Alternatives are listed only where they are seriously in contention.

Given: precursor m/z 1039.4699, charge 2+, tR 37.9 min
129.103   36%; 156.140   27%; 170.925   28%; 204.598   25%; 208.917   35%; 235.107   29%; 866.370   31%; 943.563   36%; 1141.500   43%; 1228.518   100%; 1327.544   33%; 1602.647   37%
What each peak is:
ion	m/z
y10	1141.500
y11	1228.518
y14	1602.647
b2	235.107
Call: AYIKDC(cam)VSPSEYTAAC(cam)SR, probability 0.60
Precursor neutral mass: 2076.925 Da

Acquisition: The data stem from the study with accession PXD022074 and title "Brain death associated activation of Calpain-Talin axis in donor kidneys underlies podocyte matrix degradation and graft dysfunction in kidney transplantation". Organism of origin: Homo sapiens. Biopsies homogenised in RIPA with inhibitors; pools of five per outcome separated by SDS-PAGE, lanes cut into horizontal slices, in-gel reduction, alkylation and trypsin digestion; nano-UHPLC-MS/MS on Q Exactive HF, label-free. Sample details: run type: fraction series; material: kidney cortex biopsy, pooled; fraction: gel slice 20. Proteolysis was carried out with trypsin. What were the spectra measured on? Q Exactive HF.